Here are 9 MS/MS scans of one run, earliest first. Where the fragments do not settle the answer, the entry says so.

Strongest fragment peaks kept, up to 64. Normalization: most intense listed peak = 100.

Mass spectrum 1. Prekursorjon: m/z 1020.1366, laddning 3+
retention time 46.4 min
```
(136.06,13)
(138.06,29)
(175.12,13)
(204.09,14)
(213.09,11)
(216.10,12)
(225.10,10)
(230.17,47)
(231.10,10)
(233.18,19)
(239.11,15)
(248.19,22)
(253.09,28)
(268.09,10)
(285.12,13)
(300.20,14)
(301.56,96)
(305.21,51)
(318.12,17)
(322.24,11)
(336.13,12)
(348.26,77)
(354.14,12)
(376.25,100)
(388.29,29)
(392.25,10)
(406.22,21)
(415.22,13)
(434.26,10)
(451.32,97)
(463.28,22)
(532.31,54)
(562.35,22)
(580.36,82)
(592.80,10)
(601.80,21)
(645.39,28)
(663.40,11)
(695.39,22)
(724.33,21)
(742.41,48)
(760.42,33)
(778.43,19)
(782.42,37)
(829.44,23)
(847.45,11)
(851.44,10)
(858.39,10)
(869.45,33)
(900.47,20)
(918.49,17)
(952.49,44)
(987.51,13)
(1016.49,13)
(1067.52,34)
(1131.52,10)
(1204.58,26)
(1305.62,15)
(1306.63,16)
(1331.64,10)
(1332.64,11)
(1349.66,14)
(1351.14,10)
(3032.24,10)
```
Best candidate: (+304.21)-ASSIDS(+79.97)ASNTELQTHDM(+15.99)SSDEK(+304.21) picked at isotope +1 (65%) / (+304.21)-ASS(+79.97)IDSASNTELQTHDM(+15.99)SSDEK(+304.21) picked at isotope +1 (25%)
Annotation, taking the likeliest candidate:
m/z 451.32: y(1)
m/z 580.36: y(2)
m/z 695.39: y(3)
m/z 782.42: y(4)
m/z 869.45: y(5)
m/z 1016.49: y(6)
m/z 1131.52: y(7)
m/z 376.25: b(1)
m/z 463.28: b(2)
m/z 663.40: b(4)
m/z 778.43: b(5)
m/z 562.35: y(2)-H2O
m/z 851.44: y(5)-H2O
m/z 952.49: y(6)-CH4SO
m/z 1067.52: y(7)-CH4SO
m/z 1204.58: y(8)-CH4SO
m/z 1305.62: y(9)-CH4SO
m/z 532.31: b(3)-H2O
m/z 645.39: b(4)-H2O
m/z 760.42: b(5)-H2O
m/z 847.45: b(6)-H3PO4
m/z 918.49: b(7)-H3PO4
m/z 1349.66: b(11)-H3PO4
m/z 348.26: a(1)
m/z 213.09: int TE-H2O
m/z 216.10: int NT
m/z 225.10: int HD-CO
m/z 231.10: int TE
m/z 239.11: int TH
m/z 253.09: int HD
m/z 336.13: int THD-H2O
m/z 354.14: int THD
m/z 305.21: whole tag
m/z 1306.63: y(9)-CH4SO isotope

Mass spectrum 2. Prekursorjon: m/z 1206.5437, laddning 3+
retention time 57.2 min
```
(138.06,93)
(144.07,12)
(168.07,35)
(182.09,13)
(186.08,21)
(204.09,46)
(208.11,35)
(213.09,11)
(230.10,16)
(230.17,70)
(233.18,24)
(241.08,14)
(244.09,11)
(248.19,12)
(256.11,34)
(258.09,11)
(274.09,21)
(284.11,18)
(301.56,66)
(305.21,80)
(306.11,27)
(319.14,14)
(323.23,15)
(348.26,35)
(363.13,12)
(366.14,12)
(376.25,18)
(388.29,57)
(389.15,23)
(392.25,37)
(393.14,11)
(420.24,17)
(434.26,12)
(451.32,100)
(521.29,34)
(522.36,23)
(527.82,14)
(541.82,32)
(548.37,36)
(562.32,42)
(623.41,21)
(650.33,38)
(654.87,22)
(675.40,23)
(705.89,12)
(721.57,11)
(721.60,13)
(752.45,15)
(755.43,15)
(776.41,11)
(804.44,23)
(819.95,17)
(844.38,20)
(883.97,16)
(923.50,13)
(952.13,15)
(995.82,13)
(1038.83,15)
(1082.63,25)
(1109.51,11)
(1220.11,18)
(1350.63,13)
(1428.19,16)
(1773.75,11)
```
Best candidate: (+304.21)-SEEK(+304.21)PETVEEEDRAAEATEDQETS(+79.97)MS picked at isotope +2 (60%) / (+304.21)-SEEK(+304.21)PETVEEEDRAAEATEDQET(+79.97)SMS picked at isotope +2 (15%) / (+304.21)-SEEK(+304.21)PETVEEEDRAAEAT(+79.97)EDQETSMS picked at isotope +2 (10%)
Annotation, taking the likeliest candidate:
m/z 392.25: b(1)
m/z 521.29: b(2)
m/z 650.33: b(3)
m/z 1082.63: b(4)
m/z 541.82: b(4)²⁺
m/z 654.87: b(6)²⁺
m/z 883.97: b(10)²⁺
m/z 306.11: y(3)-H3PO4
m/z 305.21: whole tag

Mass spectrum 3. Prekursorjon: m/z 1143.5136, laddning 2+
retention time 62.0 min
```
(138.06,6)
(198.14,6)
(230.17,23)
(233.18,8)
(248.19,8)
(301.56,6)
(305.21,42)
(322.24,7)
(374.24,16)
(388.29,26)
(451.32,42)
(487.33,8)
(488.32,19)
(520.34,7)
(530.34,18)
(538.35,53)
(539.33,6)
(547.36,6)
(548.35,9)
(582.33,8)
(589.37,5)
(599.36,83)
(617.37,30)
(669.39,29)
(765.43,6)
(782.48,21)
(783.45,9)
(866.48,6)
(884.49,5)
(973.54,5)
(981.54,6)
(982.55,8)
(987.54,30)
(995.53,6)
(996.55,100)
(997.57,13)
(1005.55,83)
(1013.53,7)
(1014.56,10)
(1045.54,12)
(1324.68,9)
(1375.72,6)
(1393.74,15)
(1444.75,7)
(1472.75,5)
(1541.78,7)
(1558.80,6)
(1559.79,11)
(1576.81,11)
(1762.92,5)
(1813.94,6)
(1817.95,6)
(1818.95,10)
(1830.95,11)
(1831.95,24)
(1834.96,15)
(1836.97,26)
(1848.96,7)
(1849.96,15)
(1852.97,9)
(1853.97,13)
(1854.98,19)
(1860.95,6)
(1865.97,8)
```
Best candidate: (+304.21)-SRS(+79.97)PS(+79.97)T(+79.97)ESQLMSK(+304.21) (60%) / (+304.21)-S(+79.97)RS(+79.97)PS(+79.97)TESQLMSK(+304.21) (15%) / (+304.21)-S(+79.97)RS(+79.97)PST(+79.97)ESQLMSK(+304.21) (10%) / (+304.21)-S(+79.97)RSPS(+79.97)T(+79.97)ESQLMSK(+304.21) (5%)
Annotation, taking the likeliest candidate:
m/z 451.32: y(1)
m/z 538.35: y(2)
m/z 669.39: y(3)
m/z 782.48: y(4)
m/z 997.57: y(6)
m/z 548.35: b(2)
m/z 520.34: y(2)-H2O
m/z 530.34: b(2)-H2O
m/z 617.37: b(3)-H3PO4
m/z 305.21: whole tag

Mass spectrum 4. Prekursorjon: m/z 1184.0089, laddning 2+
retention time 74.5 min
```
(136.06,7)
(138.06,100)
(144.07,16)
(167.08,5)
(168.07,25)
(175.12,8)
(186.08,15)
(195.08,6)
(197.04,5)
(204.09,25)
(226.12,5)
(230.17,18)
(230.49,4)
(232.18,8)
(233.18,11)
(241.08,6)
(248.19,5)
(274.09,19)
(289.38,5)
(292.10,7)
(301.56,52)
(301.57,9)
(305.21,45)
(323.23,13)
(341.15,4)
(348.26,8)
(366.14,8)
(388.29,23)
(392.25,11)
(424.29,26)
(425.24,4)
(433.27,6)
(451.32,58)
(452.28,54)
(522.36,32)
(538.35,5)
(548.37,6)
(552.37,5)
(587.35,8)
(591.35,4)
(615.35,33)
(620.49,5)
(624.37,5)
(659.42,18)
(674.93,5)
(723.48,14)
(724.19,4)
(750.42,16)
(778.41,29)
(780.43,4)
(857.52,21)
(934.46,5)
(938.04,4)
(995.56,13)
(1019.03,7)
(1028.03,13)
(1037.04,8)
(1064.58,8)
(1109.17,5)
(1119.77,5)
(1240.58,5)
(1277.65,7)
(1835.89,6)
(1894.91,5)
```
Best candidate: (+304.21)-FYYSS(+79.97)GSS(+79.97)S(+79.97)PTHAK(+304.21) (15%) / (+304.21)-FYYSS(+79.97)GS(+79.97)SS(+79.97)PTHAK(+304.21) (15%) / (+304.21)-FYYS(+79.97)SGSS(+79.97)S(+79.97)PTHAK(+304.21) (15%) / (+304.21)-FYYS(+79.97)SGS(+79.97)SS(+79.97)PTHAK(+304.21) (15%)
Annotation, taking the likeliest candidate:
m/z 451.32: y(1)
m/z 522.36: y(2)
m/z 659.42: y(3)
m/z 857.52: y(5)
m/z 452.28: b(1)
m/z 615.35: b(2)
m/z 778.41: b(3)
m/z 934.46: b(5)-H3PO4
m/z 424.29: a(1)
m/z 587.35: a(2)
m/z 750.42: a(3)
m/z 305.21: whole tag

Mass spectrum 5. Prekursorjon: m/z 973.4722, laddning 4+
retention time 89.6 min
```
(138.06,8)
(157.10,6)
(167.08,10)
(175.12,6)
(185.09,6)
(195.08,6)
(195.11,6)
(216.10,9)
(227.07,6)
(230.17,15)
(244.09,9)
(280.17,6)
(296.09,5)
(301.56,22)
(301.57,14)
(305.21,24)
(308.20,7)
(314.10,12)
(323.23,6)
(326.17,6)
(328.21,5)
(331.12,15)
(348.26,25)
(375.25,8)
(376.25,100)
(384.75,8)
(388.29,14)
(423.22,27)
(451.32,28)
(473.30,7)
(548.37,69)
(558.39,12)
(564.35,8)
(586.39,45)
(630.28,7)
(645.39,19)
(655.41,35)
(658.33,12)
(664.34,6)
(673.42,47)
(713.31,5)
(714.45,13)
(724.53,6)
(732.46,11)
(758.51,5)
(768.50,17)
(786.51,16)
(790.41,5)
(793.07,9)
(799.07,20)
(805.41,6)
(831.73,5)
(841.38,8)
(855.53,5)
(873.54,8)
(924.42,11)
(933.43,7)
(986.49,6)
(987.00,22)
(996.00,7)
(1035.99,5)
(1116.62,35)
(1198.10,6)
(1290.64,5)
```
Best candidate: [+304.2071]-APISLSQDPS[+79.9663]PPLN[+0.9840]GSTTSC[+58.0055]GPDRRT[+79.9663]PSPK[+304.2071] (50%) / [+304.2071]-APISLSQDPS[+79.9663]PPLNGSTTSC[+58.0055]GPDRRT[+79.9663]PSPK[+304.2071] picked at isotope +1 (15%) / [+304.2071]-APISLSQDPS[+79.9663]PPLNGSTTSC[+58.0055]GPDRRTPS[+79.9663]PK[+304.2071] picked at isotope +1 (5%)
Annotation, taking the likeliest candidate:
m/z 451.32: y(1)
m/z 548.37: y(2)
m/z 732.46: y(4)
m/z 376.25: b(1)
m/z 473.30: b(2)
m/z 586.39: b(3)
m/z 673.42: b(4)
m/z 786.51: b(5)
m/z 873.54: b(6)
m/z 1116.62: b(8)
m/z 714.45: y(4)-H2O
m/z 564.35: y(7)-H3PO4²⁺
m/z 996.00: y(16)-H3PO4²⁺
m/z 1035.99: y(16)-H2O²⁺
m/z 655.41: b(4)-H2O
m/z 768.50: b(5)-H2O
m/z 855.53: b(6)-H2O
m/z 348.26: a(1)
m/z 558.39: a(3)
m/z 758.51: a(5)
m/z 157.10: int PS-CO
m/z 167.08: int PS-H2O
m/z 185.09: int PS
m/z 195.11: int PP
m/z 216.10: int SQ
m/z 244.09: int QD
m/z 308.20: int PPL
m/z 326.17: int PLN[+0.9840]
m/z 331.12: int SQD
m/z 423.22: int PPLN[+0.9840]
m/z 305.21: whole tag

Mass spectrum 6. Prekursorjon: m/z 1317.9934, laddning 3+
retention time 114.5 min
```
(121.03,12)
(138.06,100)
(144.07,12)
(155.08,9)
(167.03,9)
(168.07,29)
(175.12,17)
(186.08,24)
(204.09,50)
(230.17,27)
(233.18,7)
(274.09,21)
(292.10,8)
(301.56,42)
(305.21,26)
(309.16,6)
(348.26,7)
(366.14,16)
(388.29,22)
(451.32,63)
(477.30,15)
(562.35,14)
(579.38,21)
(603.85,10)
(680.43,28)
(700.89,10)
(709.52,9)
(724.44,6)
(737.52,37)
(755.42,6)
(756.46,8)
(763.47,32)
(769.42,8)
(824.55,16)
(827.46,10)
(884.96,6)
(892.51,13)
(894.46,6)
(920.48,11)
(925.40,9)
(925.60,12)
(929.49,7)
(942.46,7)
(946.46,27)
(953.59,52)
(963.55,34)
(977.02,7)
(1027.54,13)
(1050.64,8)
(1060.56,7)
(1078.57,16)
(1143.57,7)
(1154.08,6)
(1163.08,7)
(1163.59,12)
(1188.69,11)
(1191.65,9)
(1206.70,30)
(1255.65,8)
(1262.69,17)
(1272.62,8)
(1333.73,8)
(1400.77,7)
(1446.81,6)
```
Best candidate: (+304.21)-K(+304.21)SEPSS(+79.97)PDHGSSAIEQDLAALDAEM(+15.99)TQK(+304.21) picked at isotope +1 (75%) / (+304.21)-K(+304.21)SEPS(+79.97)SPDHGSSAIEQDLAALDAEM(+15.99)TQK(+304.21) picked at isotope +1 (15%)
Annotation, taking the likeliest candidate:
m/z 451.32: y(1)
m/z 579.38: y(2)
m/z 680.43: y(3)
m/z 827.46: y(4)
m/z 1027.54: y(6)
m/z 1255.65: y(8)
m/z 737.52: b(1)
m/z 824.55: b(2)
m/z 953.59: b(3)
m/z 477.30: b(3)²⁺
m/z 1050.64: b(4)
m/z 562.35: y(2)-NH3
m/z 763.47: y(4)-CH4SO
m/z 892.51: y(5)-CH4SO
m/z 963.55: y(6)-CH4SO
m/z 1078.57: y(7)-CH4SO
m/z 1191.65: y(8)-CH4SO
m/z 1262.69: y(9)-CH4SO
m/z 1333.73: y(10)-CH4SO
m/z 1446.81: y(11)-CH4SO
m/z 1206.70: b(6)-H3PO4
m/z 603.85: b(6)-H3PO4²⁺
m/z 929.49: b(13)-H3PO4²⁺
m/z 709.52: a(1)
m/z 925.60: a(3)
m/z 305.21: whole tag

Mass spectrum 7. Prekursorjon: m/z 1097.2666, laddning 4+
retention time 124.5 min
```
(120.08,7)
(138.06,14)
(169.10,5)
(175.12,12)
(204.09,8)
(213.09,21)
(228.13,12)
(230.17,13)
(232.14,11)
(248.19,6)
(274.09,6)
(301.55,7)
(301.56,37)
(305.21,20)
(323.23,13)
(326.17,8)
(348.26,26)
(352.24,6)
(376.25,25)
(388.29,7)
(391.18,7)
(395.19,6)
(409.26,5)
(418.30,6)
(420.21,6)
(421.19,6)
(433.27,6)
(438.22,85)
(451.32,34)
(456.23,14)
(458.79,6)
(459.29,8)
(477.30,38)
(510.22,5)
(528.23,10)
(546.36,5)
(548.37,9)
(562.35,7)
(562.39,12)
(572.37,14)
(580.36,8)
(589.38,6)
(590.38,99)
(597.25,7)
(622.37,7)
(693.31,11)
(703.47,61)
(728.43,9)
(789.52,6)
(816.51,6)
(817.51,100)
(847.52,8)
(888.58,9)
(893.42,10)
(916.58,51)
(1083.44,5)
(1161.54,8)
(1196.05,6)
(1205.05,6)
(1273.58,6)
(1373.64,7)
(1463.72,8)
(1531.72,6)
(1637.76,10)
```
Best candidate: (+304.21)-ATLLNVPDLS(+79.97)DSIHSANASERDDISEIQSLAS(+79.97)DHSGR picked at isotope +1 (5%) / (+304.21)-ATLLNVPDLSDS(+79.97)IHSANASERDDISEIQSLAS(+79.97)DHSGR picked at isotope +1 (5%) / (+304.21)-ATLLNVPDLS(+79.97)DSIHSANASERDDISEIQS(+79.97)LASDHSGR picked at isotope +1 (5%) / (+304.21)-ATLLNVPDLSDSIHS(+79.97)ANASERDDISEIQSLAS(+79.97)DHSGR picked at isotope +1 (5%)
Annotation, taking the likeliest candidate:
m/z 175.12: y(1)
m/z 232.14: y(2)
m/z 456.23: y(4)
m/z 376.25: b(1)
m/z 477.30: b(2)
m/z 590.38: b(3)
m/z 703.47: b(4)
m/z 817.51: b(5)
m/z 916.58: b(6)
m/z 438.22: y(4)-H2O
m/z 459.29: b(2)-H2O
m/z 572.37: b(3)-H2O
m/z 348.26: a(1)
m/z 562.39: a(3)
m/z 789.52: a(5)
m/z 888.58: a(6)
m/z 213.09: int PD
m/z 228.13: int LN
m/z 326.17: int PDL
m/z 305.21: whole tag

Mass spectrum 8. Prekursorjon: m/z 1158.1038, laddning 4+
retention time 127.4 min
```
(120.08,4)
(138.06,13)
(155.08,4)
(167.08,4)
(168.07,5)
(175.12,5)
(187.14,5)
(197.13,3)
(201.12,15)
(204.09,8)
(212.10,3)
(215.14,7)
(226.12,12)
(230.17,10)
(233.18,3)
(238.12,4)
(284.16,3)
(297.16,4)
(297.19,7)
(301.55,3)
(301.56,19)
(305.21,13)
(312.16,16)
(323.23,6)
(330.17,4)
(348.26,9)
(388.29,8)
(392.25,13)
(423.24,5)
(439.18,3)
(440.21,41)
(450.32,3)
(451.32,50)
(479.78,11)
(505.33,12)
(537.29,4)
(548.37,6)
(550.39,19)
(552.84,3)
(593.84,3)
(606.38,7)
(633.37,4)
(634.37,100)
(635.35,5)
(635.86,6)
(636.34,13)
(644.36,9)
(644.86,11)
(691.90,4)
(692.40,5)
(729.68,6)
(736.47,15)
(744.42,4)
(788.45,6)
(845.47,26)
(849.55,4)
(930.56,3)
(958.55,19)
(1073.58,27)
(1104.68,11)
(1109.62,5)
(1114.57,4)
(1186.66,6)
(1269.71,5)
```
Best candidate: (+304.21)-SIEPGGIDITLSSSLPQAGDS(+79.97)PPEDNK(+304.21)EPGTLWVK(+304.21) picked at isotope +2 (50%) / (+304.21)-SIEPGGIDITLSSS(+79.97)LPQAGDSPPEDNK(+304.21)EPGTLWVK(+304.21) picked at isotope +2 (10%) / (+304.21)-SIEPGGIDITLSS(+79.97)SLPQAGDSPPEDNK(+304.21)EPGTLWVK(+304.21) picked at isotope +2 (10%) / (+304.21)-SIEPGGIDIT(+79.97)LSSSLPQAGDSPPEDNK(+304.21)EPGTLWVK(+304.21) picked at isotope +2 (5%)
Annotation, taking the likeliest candidate:
m/z 451.32: y(1)
m/z 550.39: y(2)
m/z 736.47: y(3)
m/z 849.55: y(4)
m/z 1104.68: y(7)
m/z 552.84: y(7)²⁺
m/z 1109.62: y(14)²⁺
m/z 392.25: b(1)
m/z 505.33: b(2)
m/z 634.37: b(3)
m/z 788.45: b(5)
m/z 845.47: b(6)
m/z 958.55: b(7)
m/z 1073.58: b(8)
m/z 1186.66: b(9)
m/z 1269.71: b(10)-H2O
m/z 606.38: a(3)
m/z 930.56: a(7)
m/z 155.08: int PG
m/z 187.14: int IT-CO
m/z 197.13: int IT-H2O
m/z 201.12: int LS
m/z 212.10: int PGG
m/z 215.14: int IT
m/z 226.12: int PQ
m/z 297.16: int PQA
m/z 312.16: int DIT-H2O
m/z 330.17: int DIT
m/z 439.18: int PPED
m/z 440.21: int PGGID
m/z 305.21: whole tag

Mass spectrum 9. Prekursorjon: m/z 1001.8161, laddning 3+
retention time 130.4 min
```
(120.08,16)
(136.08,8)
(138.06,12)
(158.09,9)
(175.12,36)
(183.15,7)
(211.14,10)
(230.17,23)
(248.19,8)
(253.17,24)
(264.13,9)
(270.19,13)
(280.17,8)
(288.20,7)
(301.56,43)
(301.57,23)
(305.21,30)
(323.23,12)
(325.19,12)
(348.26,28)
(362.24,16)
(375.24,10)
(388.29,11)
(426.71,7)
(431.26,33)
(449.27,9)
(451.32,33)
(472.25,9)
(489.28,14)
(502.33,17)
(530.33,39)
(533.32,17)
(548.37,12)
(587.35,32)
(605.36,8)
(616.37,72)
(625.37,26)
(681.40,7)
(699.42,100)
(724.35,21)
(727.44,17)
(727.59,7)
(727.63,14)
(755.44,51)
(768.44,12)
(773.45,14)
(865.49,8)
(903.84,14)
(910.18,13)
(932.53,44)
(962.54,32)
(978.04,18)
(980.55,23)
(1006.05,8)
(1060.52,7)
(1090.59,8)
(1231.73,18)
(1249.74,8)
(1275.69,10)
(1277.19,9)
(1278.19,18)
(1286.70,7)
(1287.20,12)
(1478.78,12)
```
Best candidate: (+304.21)-GS(+79.97)VGPAPSLS(+79.97)ELDLRPPS(+79.97)PINLSR (35%) / (+304.21)-GS(+79.97)VGPAPS(+79.97)LSELDLRPPS(+79.97)PINLSR (35%) / (+304.21)-GSVGPAPS(+79.97)LS(+79.97)ELDLRPPS(+79.97)PINLSR (25%)
Annotation, taking the likeliest candidate:
m/z 175.12: y(1)
m/z 375.24: y(3)
m/z 489.28: y(4)
m/z 699.42: y(6)
m/z 1060.52: y(9)
m/z 362.24: b(1)
m/z 158.09: y(1)-NH3
m/z 472.25: y(4)-NH3
m/z 681.40: y(6)-H2O
m/z 768.44: y(7)-H3PO4
m/z 865.49: y(8)-H3PO4
m/z 962.54: y(9)-H3PO4
m/z 1231.73: y(11)-H3PO4
m/z 616.37: y(11)-H3PO4²⁺
m/z 431.26: b(2)-H3PO4
m/z 530.33: b(3)-H3PO4
m/z 587.35: b(4)-H3PO4
m/z 755.44: b(6)-H3PO4
m/z 183.15: int PI-CO
m/z 211.14: int PI
m/z 270.19: int LR
m/z 325.19: int PIN
m/z 305.21: whole tag

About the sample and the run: Taxon: Mus musculus. Recorded for this sample: material: brain. Proteolysis: trypsin. Note that the data were acquired on Q Exactive HF with HCD fragmentation.